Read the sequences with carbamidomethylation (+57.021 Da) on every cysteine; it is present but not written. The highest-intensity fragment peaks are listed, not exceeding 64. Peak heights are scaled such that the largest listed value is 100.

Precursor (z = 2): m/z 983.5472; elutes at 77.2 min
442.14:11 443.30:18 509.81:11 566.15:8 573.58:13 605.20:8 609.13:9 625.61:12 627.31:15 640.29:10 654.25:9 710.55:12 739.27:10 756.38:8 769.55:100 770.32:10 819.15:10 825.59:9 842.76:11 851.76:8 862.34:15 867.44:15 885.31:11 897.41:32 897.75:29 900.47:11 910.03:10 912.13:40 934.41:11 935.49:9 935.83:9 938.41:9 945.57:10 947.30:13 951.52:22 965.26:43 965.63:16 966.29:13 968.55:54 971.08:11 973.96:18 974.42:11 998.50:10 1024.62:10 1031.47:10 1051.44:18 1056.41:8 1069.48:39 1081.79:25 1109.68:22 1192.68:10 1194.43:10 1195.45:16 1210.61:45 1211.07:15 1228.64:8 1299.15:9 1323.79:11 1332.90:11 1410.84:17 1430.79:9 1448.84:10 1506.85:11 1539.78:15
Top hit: LNAQESIELAKPVIQQGK
Confidence: 0.99
Runners-up: none
Modifications: none; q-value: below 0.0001; Observed mass: 1965.080 Da; Stretches of unproven order: L1-Q4, P12-V13, Q15-K18
Peak labels: 443.30 y(4)-17, 573.58 y(5), 739.27 b(7)-17, 756.38 b(7), 769.55 y(7), 867.44 b(8)-18, 885.31 b(8), 897.41 y(8), 968.55 y(9), 974.42 prec-18^2, 998.50 b(9), 1051.44 b(10)-18, 1069.48 b(10), 1081.79 y(10), 1192.68 y(11)-18, 1210.61 y(11), 1323.79 y(12), 1410.84 y(13), 1506.85 b(14), 1539.78 y(14)

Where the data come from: The sample was prepared from Prymnesium parvum. Experimental condition: strain: 12B1; material: lyophilized cell pellet; extract: tryptic peptides (urea/SDS lysate). Proteins were proteolysed with trypsin. The fragmentation method was CID, and the measurements were made on Orbitrap Fusion. Fragment m/z values are accurate only to about 0.5.